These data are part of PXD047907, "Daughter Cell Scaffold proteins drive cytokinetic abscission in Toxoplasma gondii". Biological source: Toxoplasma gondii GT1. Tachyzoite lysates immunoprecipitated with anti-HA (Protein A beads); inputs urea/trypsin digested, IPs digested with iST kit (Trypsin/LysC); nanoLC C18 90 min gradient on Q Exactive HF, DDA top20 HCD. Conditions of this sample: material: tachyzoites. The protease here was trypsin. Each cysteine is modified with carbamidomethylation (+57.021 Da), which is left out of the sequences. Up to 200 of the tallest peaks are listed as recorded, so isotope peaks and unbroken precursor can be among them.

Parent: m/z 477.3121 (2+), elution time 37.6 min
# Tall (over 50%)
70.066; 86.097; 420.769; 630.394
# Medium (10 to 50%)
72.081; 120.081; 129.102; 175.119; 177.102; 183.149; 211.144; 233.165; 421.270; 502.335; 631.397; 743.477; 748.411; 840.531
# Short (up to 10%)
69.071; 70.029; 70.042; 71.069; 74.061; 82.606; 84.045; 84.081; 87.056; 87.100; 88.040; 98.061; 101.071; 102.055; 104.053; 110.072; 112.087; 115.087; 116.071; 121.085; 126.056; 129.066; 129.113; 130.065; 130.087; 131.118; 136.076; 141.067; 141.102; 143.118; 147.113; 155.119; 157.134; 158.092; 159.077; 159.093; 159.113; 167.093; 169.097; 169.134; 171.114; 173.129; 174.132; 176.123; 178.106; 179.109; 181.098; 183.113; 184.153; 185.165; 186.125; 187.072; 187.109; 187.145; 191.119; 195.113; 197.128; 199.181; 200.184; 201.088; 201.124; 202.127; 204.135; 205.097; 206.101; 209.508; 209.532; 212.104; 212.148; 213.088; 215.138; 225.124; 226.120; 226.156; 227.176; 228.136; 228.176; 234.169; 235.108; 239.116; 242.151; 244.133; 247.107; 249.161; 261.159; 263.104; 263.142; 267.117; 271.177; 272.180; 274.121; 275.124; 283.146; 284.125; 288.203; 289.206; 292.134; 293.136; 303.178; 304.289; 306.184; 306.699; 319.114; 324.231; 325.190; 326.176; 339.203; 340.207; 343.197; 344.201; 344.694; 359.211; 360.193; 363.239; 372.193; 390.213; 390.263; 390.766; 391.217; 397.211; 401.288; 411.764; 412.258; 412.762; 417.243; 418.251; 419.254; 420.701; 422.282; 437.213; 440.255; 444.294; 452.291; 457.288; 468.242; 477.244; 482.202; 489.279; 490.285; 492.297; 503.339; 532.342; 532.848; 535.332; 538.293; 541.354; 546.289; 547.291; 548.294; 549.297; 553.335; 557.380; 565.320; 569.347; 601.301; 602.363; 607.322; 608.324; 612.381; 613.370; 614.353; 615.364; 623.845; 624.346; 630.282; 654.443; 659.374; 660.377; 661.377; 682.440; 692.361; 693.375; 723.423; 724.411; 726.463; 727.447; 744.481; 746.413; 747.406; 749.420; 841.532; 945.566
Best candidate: LPLQTILR (0.99)
Mods: none; Chemical formula: C44H80N12O11; Calculated mass: 952.6070 Da; Error: +2.8 ppm; Backbone bonds with an ion: 7 of 7
Peak annotations:
* 175.12 = y1
* 288.20 = y2
* 401.29 = y3
* 502.34 = y4
* 630.39 = y5
* 743.48 = y6
* 840.53 = y7
* 420.77 = y7^2+
* 211.14 = b2
* 324.23 = b3
* 452.29 = b4
* 553.34 = b5
* 158.09 = y1-NH3
* 271.18 = y2-NH3
* 612.38 = y5-H2O
* 613.37 = y5-NH3
* 306.70 = y5-H2O^2+
* 363.24 = y6-H2O^2+
* 411.76 = y7-H2O^2+
* 412.26 = y7-NH3^2+
* 183.15 = a2
* 187.15 = internal TI-CO
* 197.13 = internal TI-H2O
* 199.18 = internal IL-CO
* 215.14 = internal TI
* 227.18 = internal IL
* 242.15 = internal LQ
* 325.19 = internal LQT-H2O
* 339.20 = internal PLQ
* 343.20 = internal LQT
* 70.07 = imm(P)
* 74.06 = imm(T)
* 84.05 = imm(Q-NH3)
* 86.10 = imm(L/I)
* 101.07 = imm(Q)
* 112.09 = imm(R-NH3)
* 129.11 = imm(R)
* 71.07 = imm(P) 13C
* 87.10 = imm(L/I) 13C
* 176.12 = y1 13C
* 184.15 = a2 13C
* 200.18 = internal IL-CO 13C
* 212.15 = b2 13C
* 272.18 = y2-NH3 13C
* 289.21 = y2 13C
* 340.21 = internal PLQ 13C
* 412.76 = y7-NH3^2+ 13C
* 421.27 = y7^2+ 13C
* 503.34 = y4 13C
* 631.40 = y5 13C
* 744.48 = y6 13C
* 841.53 = y7 13C